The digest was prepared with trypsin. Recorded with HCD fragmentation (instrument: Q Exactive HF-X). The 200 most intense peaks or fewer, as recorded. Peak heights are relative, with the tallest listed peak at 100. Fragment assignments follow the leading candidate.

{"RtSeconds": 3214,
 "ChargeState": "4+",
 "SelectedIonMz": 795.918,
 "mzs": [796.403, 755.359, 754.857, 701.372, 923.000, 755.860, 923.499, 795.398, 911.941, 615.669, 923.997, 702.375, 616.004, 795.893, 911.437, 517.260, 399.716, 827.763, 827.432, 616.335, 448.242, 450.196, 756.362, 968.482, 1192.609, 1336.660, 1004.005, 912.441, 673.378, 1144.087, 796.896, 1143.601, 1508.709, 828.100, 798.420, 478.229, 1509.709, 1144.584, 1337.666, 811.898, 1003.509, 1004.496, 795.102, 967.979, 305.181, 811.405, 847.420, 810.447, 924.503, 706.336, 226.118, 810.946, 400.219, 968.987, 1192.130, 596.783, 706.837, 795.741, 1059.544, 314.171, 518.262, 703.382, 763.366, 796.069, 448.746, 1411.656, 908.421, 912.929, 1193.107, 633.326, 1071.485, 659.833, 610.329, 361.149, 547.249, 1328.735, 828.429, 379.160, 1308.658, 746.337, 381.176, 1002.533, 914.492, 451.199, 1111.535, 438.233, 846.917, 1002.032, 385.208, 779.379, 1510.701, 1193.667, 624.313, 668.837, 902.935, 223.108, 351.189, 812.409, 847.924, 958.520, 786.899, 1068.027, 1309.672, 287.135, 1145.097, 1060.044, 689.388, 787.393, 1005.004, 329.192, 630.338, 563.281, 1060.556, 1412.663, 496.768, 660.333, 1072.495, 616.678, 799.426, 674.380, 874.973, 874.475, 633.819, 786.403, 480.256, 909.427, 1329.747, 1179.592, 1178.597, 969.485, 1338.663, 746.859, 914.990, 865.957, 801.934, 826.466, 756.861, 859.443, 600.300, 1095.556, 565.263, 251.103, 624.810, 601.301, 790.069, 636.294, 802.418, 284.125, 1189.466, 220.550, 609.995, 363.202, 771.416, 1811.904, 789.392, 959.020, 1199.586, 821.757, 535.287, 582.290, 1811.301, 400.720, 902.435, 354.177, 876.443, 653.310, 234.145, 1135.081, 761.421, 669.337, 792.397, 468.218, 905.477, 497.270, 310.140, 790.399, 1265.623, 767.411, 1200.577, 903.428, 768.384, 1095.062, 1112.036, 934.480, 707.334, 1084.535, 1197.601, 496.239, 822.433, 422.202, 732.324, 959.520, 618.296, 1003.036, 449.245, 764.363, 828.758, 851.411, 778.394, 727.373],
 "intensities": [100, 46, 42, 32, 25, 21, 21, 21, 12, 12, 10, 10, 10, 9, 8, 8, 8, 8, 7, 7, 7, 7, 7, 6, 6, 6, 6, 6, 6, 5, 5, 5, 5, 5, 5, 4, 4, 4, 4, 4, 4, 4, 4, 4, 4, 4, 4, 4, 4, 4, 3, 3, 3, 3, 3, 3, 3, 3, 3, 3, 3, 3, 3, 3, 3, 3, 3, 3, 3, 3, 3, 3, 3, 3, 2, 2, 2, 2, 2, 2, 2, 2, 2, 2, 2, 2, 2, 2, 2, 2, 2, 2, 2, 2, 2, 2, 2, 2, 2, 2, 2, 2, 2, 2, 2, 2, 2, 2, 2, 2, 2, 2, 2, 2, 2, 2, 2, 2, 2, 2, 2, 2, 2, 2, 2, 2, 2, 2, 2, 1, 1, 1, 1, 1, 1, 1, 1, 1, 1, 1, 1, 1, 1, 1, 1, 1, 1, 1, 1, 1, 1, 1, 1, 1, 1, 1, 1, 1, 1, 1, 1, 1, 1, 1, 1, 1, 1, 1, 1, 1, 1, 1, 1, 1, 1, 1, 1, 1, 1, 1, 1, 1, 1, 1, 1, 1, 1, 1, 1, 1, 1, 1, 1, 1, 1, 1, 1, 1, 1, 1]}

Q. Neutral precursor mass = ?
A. Mass (neutral) 3179.643 Da, computed as (m/z − 1.00728) × 4.

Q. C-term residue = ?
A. It is lysine (K).

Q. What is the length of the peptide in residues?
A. 31 residues in total.

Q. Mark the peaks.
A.
internal GAP: 226.118
y2: 234.145
internal PAD: 284.125
y3: 305.181
b3: 329.192
b7++: 351.189
internal PQQ: 354.177
internal APPP: 363.202
internal PPAD: 381.176
b8++: 399.716
b8++ M+1: 400.219
b8++ M+2: 400.720
b9++: 448.242
b9++ M+1: 448.746
b9++ M+2: 449.245
internal PQQN: 468.218
internal PPPAD: 478.229
b10++: 496.768
b10++ M+1: 497.270
y5: 517.260
y5 M+1: 518.262
internal PPPADS: 565.263
y17+++: 615.669
y17+++ M+1: 616.004
y17+++ M+2: 616.335
b13-H2O++: 624.313
b13-H2O++ M+1: 624.810
b6: 630.338
b14-H2O++: 659.833
b14-H2O++ M+1: 660.333
b14++: 668.837
b14++ M+1: 669.337
a7: 673.378
a7 M+1: 674.380
y13++: 689.388
b7: 701.372
b7 M+1: 702.375
b7 M+2: 703.382
b8: 798.420
b8 M+1: 799.426
y15-NH3++: 801.934
y15++: 810.447
y15++ M+1: 810.946
y8: 826.466
y24+++: 827.432
y24+++ M+1: 827.763
y24+++ M+2: 828.100
y24+++ M+3: 828.429
y16-NH3++: 865.957
y16++: 874.475
y16++ M+1: 874.973
b18++: 902.435
b18++ M+1: 902.935
y17-NH3++: 914.492
y17-NH3++ M+1: 914.990
y17++: 923.000
y17++ M+1: 923.499
y17++ M+2: 923.997
y17++ M+3: 924.503
y18++: 958.520
y18++ M+1: 959.020
y18++ M+2: 959.520
y19++: 1002.032
y19++ M+1: 1002.533
y19++ M+2: 1003.036
y20++: 1059.544
y20++ M+1: 1060.044
y21++: 1095.062
y21++ M+1: 1095.556
y22-NH3++: 1135.081
y22++: 1143.601
b12: 1178.597
b12 M+1: 1179.592
y23++: 1192.130
b13: 1265.623
b14: 1336.660
b14 M+1: 1337.666
b14 M+2: 1338.663

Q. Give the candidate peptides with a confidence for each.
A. TARPFGAPPPADSAPQQNGQPLRPLVPDASK (99%)
Further peaks fit a co-eluting peptide: YSQAIEALPPDKYGQNESFAR [z=3] - b2 251.103, b3 379.160, b4 450.196, y4 480.256, b5 563.281, b7 763.366, b8 876.443, y8 908.421, y9 1071.485, y10 1199.586, y12 1411.656, y13 1508.709